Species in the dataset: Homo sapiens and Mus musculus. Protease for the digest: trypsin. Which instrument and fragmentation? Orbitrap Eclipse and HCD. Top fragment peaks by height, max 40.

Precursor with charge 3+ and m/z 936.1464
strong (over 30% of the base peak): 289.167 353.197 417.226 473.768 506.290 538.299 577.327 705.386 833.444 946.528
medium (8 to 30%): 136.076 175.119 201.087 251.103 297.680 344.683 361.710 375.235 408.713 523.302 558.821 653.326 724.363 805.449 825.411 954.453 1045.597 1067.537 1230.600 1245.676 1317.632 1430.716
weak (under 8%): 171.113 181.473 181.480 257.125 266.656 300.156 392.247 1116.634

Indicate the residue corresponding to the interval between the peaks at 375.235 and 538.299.
Peak-to-peak difference 163.064; matches tyrosine (Y), residue mass 163.063.

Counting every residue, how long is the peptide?
22 residues in total.

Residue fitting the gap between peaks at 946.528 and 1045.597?
Observed difference: 99.069. Matching residue: valine (V). Residue mass: 99.068.

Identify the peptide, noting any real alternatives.
(tmtpro)-SNAQQIVAEMLSYLETADYSIR 99%

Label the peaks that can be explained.
y_1 (175.119), y_3 (375.235), y_4 (538.299), y_5 (653.326), y_6 (724.363), y_7 (825.411), y_8 (954.453), y_9 (1067.537), y_10 (1230.600), y_11 (1317.632), y_12 (1430.716), b_1 (392.247), b_2 (506.290), b_3 (577.327), b_4 (705.386), b_5 (833.444), b_6 (946.528), b_7 (1045.597), b_8 (1116.634), b_9 (1245.676), a_5 (805.449), int VA (171.113), int AE (201.087), int SY (251.103), int QQ (257.125), int VAE (300.156), imm Y (136.076)

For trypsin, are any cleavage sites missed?
No, none.

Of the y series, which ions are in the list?
y1, y3, y4, y5, y6, y7, y8, y9, y10, y11 and y12.

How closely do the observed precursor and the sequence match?
The theoretical value, m/z 936.1466, yields a relative error of -0.2 ppm.